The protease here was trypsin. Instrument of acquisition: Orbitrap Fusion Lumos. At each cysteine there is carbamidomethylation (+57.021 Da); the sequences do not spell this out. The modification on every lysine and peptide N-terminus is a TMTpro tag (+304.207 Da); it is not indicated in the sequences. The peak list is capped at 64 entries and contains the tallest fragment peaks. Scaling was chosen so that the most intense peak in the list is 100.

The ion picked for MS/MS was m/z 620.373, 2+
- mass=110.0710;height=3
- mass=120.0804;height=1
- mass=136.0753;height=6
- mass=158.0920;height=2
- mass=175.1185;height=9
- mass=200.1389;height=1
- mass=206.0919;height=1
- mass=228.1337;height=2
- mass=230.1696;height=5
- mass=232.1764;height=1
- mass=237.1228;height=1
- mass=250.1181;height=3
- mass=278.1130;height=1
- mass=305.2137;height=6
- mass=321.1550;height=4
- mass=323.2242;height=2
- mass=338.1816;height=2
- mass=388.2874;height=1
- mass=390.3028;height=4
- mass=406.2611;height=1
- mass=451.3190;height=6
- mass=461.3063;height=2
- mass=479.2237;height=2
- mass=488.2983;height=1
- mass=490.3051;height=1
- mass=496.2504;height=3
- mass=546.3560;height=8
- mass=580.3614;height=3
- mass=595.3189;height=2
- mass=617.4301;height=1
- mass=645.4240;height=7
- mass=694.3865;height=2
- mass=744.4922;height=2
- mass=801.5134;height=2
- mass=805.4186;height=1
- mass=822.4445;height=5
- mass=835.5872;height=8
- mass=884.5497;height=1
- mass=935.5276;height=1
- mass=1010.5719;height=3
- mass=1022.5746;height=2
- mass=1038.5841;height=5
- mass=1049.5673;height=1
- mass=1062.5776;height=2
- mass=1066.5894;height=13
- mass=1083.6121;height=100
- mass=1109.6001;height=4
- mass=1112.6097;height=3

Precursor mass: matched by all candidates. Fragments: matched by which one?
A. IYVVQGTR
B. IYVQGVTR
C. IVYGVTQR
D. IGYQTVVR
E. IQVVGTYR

IQVVGTYR (E). In terms of matched b and y ions, the counts are 2 for A, 2 for B, 2 for C, 2 for D and 10 for E.

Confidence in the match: high, 99%
Ions assigned:
136.0753	imm(Y)
158.0920	y1-NH3
175.1185	y1
305.2137	tag ion
321.1550	y2-NH3
338.1816	y2
390.3028	a1
479.2237	y4-NH3
496.2504	y4
546.3560	b2
595.3189	y5
617.4301	a3
645.4240	b3
694.3865	y6
744.4922	b4
801.5134	b5
805.4186	y7-NH3
822.4445	y7
884.5497	b6-H2O